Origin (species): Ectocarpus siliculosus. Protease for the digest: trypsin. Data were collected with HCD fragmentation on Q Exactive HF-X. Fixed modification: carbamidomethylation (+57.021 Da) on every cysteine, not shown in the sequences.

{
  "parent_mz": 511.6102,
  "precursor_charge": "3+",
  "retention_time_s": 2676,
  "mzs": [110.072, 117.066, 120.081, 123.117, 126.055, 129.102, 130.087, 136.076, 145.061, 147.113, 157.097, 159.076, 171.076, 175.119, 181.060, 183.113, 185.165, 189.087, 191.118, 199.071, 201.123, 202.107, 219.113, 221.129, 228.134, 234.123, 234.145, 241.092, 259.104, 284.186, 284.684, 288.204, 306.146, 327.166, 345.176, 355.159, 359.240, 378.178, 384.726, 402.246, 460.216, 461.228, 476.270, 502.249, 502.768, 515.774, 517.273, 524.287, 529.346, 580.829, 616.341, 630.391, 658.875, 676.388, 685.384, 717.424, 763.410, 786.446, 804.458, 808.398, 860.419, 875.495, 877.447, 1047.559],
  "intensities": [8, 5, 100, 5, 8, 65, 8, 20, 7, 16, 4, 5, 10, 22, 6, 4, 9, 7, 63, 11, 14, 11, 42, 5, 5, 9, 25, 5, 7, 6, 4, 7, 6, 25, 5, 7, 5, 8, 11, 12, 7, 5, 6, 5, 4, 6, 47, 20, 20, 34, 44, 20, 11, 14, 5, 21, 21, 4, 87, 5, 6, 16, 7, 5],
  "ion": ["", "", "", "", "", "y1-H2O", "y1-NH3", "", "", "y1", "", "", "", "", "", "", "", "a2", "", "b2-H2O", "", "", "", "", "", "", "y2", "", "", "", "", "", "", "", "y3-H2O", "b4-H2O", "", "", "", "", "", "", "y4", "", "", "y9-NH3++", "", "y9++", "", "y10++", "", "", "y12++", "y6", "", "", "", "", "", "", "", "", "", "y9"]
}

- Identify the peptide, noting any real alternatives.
  ESGVINEKSLLESK
Assignment confidence: firm, 99%
Probable second peptide in the scan: FASSTGLAIR, 2+, precursor 511.78. Ions: y1 175.119, b2 219.113, y2 288.204, b3 306.146, y3 359.240, y5 529.346, y6 630.391, y7 717.424, y8 804.458, y9 875.495